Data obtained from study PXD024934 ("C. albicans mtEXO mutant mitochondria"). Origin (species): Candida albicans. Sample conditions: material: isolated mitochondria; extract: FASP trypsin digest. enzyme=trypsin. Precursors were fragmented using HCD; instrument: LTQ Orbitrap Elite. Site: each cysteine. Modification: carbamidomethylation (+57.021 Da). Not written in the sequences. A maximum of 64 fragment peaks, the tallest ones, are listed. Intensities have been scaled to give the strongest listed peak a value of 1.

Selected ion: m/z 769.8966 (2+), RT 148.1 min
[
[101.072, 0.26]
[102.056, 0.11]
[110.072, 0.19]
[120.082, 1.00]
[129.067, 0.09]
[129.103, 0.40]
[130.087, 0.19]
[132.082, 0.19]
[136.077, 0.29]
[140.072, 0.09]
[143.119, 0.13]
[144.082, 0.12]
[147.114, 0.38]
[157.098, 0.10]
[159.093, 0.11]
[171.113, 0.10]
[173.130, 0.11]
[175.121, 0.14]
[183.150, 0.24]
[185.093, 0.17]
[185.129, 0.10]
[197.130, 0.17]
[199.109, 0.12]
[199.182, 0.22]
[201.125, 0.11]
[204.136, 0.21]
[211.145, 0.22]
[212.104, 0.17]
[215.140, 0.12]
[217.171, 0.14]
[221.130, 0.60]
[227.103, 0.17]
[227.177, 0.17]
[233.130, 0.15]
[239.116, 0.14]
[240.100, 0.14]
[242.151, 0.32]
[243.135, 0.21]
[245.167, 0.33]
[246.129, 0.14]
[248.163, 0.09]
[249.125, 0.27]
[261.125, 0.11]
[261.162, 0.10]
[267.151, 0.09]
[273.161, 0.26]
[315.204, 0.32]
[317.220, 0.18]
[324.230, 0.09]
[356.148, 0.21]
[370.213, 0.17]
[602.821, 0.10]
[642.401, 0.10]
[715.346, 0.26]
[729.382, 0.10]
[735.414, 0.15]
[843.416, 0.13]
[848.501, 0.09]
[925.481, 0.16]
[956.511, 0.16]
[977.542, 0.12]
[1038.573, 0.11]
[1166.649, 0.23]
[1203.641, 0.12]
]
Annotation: 147.114 is y1 +K | 204.136 is y2 +G | 317.220 is y3 +L | 735.414 is y7 | 848.501 is y8 +I | 977.542 is y9 +E | 1203.641 is y11 +PE | 249.125 is b2 +TF | 129.103 is y1-H2O | 130.087 is y1-NH3 | 221.130 is a2 | 356.148 is int PEE | 102.056 is immonium E | 120.082 is immonium F
Putative IDs:
  TFSPEEISSMILGK, 99%
Mods: none
Precursor mass error: +5.7 ppm
Share of listed intensity explained: 33%
Bond coverage: 8 of 13
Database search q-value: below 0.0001
From protein: Heat shock protein SSA2 (SSA2, P46587)
Observed mass: 1537.779 Da